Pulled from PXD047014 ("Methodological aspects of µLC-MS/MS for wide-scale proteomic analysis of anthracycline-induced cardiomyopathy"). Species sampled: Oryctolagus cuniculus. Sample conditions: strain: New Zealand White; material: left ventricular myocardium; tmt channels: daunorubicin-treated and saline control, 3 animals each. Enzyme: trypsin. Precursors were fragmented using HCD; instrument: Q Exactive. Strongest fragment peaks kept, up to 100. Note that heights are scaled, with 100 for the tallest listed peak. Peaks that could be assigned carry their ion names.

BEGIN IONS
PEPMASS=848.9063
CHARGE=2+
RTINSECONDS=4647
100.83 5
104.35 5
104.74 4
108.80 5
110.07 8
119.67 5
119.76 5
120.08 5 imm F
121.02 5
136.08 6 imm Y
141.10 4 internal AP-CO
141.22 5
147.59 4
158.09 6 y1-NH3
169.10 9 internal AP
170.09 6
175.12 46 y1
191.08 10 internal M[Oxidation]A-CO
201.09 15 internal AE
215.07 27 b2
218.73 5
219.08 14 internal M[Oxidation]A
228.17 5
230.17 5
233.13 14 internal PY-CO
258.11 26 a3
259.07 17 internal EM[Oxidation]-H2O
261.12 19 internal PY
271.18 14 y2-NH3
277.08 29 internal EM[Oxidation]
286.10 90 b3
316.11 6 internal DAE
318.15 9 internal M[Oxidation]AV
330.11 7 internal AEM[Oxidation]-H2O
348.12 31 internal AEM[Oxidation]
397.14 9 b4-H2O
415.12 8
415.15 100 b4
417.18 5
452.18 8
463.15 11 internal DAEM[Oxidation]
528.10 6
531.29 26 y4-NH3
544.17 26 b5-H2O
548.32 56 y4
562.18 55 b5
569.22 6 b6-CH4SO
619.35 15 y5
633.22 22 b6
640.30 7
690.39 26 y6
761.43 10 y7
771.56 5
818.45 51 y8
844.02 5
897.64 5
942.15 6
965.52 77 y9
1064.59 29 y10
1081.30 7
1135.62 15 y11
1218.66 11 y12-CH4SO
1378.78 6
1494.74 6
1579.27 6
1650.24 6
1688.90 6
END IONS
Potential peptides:
1. [Acetyl]-GDAEM[Oxidation]AVFGAAAPYLR, 99%
Modifications: acetylation on the N-terminus and oxidation on M5
Precursor mass error: +3.2 ppm
Intensity explained: 85%
Bond coverage: 12 of 15
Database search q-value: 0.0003
Order not shown by the fragments: G1-D2, P13-L15